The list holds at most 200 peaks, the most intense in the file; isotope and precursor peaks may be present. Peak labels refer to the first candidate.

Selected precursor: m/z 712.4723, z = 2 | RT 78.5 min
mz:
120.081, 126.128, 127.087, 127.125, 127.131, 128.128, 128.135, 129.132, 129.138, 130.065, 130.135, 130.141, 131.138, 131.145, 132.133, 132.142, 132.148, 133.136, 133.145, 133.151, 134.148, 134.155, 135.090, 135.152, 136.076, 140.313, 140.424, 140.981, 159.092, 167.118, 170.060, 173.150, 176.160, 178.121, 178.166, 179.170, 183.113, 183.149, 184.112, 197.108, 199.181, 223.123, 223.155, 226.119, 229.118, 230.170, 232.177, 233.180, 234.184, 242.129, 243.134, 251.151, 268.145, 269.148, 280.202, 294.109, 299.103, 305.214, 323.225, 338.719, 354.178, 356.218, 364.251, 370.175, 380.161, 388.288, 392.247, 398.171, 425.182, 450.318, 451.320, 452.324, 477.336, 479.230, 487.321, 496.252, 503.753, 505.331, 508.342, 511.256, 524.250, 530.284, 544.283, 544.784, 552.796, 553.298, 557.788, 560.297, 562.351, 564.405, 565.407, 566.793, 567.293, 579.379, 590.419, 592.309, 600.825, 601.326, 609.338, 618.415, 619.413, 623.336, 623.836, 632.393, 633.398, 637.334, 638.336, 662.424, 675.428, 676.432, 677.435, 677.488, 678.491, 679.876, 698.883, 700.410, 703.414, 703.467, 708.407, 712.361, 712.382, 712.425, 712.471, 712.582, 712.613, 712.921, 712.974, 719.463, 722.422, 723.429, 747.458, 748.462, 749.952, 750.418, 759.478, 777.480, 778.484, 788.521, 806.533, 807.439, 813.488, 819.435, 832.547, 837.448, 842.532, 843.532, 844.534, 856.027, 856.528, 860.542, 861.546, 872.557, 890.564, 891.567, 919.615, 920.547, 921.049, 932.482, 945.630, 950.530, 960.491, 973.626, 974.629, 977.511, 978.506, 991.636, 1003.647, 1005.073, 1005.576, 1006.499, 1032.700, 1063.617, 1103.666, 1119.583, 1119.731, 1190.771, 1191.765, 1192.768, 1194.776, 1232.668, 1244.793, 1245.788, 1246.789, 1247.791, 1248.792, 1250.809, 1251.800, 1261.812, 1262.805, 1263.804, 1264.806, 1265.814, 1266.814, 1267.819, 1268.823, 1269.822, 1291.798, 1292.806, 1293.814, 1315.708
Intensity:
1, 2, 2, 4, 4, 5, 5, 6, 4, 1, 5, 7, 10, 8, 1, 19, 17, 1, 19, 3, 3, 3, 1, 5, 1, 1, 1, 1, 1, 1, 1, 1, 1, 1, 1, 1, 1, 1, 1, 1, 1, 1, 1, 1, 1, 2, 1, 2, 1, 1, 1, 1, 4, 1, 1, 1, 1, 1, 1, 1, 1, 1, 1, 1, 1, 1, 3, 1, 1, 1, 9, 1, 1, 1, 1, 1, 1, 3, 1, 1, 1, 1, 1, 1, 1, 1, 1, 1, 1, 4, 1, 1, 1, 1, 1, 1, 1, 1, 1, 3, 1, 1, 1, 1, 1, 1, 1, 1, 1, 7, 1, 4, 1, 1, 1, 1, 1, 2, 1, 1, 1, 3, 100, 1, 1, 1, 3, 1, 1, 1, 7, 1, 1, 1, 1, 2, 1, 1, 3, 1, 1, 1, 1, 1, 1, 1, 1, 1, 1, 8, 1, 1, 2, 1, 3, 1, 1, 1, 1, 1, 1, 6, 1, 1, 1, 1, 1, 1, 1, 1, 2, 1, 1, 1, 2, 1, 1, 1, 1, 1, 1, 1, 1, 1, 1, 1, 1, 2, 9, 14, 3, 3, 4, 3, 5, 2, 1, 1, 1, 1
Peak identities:
- 126.128: reporter
- 127.125: reporter
- 127.131: reporter
- 128.128: reporter
- 128.135: reporter
- 129.132: reporter
- 129.138: reporter
- 130.135: reporter
- 130.141: reporter
- 131.138: reporter
- 131.145: reporter
- 132.142: reporter
- 132.148: reporter
- 133.136: reporter
- 133.145: reporter
- 133.151: reporter
- 134.148: reporter
- 134.155: reporter
- 135.152: reporter
- 243.134: int(LE)
- 305.214: whole tag
- 356.218: int(LLE)
- 364.251: a1
- 392.247: b1
- 451.320: y1
- 452.324: y1 13C
- 477.336: a2
- 487.321: b2-H2O
- 505.331: b2
- 508.342: y6-NH3++
- 564.405: y2
- 565.407: y2 13C
- 590.419: a3
- 618.415: b3
- 619.413: b3 13C
- 677.488: y3
- 678.491: y3 13C
- 703.467: precursor-H2O++
- 712.471: precursor++
- 719.463: a4
- 747.458: b4
- 748.462: b4 13C
- 788.521: y4-H2O
- 806.533: y4
- 832.547: a5
- 842.532: b5-H2O
- 860.542: b5
- 861.546: b5 13C
- 919.615: y5
- 945.630: a6
- 973.626: b6
- 974.629: b6 13C
- 1032.700: y6
First choice: (tmtpro)-SLLELIK(tmtpro)
P(correct): 65%
Alternatives: (tmtpro)-SLLELLK(tmtpro) (confidence 25%)
Neutral mass: 1422.930 Da

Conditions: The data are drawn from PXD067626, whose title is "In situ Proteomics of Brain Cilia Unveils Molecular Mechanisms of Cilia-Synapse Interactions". Sample source (organism): Mus musculus. Conditions of this sample: extract: streptavidin-enriched biotinylated proteins; fraction: fraction 9. Protein cleavage by trypsin. MS2 fragmentation method: HCD.